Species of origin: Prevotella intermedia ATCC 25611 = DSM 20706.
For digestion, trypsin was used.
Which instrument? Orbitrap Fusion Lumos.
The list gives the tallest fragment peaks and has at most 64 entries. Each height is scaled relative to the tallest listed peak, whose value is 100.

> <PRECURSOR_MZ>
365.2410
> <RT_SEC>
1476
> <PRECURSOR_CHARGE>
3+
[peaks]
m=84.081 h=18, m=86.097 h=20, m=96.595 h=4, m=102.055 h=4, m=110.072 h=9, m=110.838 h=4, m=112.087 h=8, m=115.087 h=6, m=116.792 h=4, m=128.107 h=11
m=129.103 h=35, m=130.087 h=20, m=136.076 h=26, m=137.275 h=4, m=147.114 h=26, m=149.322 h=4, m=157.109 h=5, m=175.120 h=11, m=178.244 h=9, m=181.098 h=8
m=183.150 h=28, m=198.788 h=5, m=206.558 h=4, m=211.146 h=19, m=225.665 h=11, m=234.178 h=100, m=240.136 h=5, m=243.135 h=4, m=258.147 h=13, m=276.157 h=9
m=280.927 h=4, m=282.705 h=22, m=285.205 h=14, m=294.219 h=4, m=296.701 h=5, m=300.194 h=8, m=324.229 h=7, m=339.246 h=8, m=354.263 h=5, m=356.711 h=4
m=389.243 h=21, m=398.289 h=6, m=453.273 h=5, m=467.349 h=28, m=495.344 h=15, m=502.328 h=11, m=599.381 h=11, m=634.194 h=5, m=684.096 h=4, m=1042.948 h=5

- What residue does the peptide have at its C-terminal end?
  K, that is, lysine.

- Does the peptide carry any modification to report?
  No modification to report.

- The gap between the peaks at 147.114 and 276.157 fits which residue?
  The difference is 129.043, which corresponds to glutamate (E), residue mass 129.043.

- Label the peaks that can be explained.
  147.114 [y1 +K] | 276.157 [y2 +E] | 389.243 [y3 +L] | 502.328 [y4 +I] | 599.381 [y5 +P] | 300.194 [y5^2+] | 285.205 [b2 +RK] | 495.344 [b4 +PL] | 296.701 [b5^2+ +P] | 129.103 [y1-H2O] | 130.087 [y1-NH3] | 258.147 [y2-H2O] | 354.263 [a3] | 467.349 [a4] | 324.229 [int. LPI] | 453.273 [int. PILE] | 84.081 [imm K-NH3] | 86.097 [imm L/I] | 102.055 [imm E] | 112.087 [imm R-NH3]

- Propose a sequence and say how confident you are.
  RKPLPILEK
Match confidence: 0.99

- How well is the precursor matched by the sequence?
  Error -0.7 ppm vs. calculated m/z 365.2412.